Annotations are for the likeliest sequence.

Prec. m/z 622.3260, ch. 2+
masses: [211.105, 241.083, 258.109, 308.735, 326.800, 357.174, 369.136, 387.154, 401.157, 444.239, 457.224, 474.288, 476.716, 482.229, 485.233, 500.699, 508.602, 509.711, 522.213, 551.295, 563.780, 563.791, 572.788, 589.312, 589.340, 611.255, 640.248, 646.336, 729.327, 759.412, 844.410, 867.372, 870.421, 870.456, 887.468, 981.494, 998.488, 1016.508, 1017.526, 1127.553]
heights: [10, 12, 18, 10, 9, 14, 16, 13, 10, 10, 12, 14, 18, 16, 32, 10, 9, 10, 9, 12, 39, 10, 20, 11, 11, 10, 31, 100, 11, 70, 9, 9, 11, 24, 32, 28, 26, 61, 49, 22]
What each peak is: 474.288 y4 | 589.312 y5 +D | 646.336 y6 +G | 759.412 y7 +L | 887.468 y8 +Q | 444.239 y8(2+) | 1016.508 y9 +E | 572.788 y10(2+) +Q | 357.174 b3 +VQE | 485.233 b4 +Q | 870.456 y8-NH3 | 998.488 y9-H2O | 1127.553 y10-NH3 | 563.791 y10-H2O(2+) | 211.105 b2-NH3 | 867.372 b8-H2O
Assignment: VQEQLGDDVIK (0.99)
Formula: C53H90N14O20
Theoretical neutral mass: 1242.6456 Da
Mass error: -6.5 ppm
Share of listed intensity explained: 55%
Bonds covered: 7 of 10
From protein: Phosphomannomutase 2 (PMM2, Q3SZJ9)
Location: 52-62
Taxon: Bos taurus
Order not fixed by the main ion series: D8-K11

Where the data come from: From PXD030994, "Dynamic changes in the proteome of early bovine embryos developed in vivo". The sample material stems from Bos taurus. Recorded for this sample: strain: Holstein (donor dams); material: pooled embryos; setting: developed in vivo; time: blastocyst. Digestion enzyme: trypsin. Run on timsTOF Pro.